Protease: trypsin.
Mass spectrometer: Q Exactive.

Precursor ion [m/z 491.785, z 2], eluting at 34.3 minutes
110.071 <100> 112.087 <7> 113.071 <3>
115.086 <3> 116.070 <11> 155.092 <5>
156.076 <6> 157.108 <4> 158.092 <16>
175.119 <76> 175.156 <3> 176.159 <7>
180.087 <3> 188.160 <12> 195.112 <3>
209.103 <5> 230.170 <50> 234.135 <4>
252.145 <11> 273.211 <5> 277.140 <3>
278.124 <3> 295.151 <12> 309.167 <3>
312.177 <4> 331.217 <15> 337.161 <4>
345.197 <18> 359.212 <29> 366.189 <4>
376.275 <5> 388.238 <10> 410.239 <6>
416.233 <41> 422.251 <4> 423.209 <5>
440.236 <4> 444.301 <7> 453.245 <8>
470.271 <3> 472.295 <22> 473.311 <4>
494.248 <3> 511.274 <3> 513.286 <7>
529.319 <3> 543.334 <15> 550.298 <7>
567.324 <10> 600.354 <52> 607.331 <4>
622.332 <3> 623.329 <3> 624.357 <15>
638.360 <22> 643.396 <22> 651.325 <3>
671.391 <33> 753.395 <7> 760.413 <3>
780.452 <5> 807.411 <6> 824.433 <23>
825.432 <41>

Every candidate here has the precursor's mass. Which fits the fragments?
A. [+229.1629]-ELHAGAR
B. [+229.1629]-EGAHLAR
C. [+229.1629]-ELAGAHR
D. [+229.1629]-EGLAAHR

(C)
b and y ions with a match: 5 for A, 4 for B, 10 for C and 8 for D.

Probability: 99%
Peak labels: 110.071: imm(H); 175.119: y1; 600.354: b4; 230.170: tag ion; 671.391: b5; 359.212: b1; 472.295: b2; 643.396: a5; 158.092: y1-NH3; 543.334: b3; 624.357: y6; 331.217: a1; 295.151: y2-NH3; 444.301: a2; 112.087: imm(R-NH3); 423.209: y4-NH3; 209.103: internal-AH; 366.189: y3-NH3; 312.177: y2; 157.108: y1-H2O; 440.236: y4; 607.331: y6-NH3; 337.161: internal-AGAH; 511.274: y5; 494.248: y5-NH3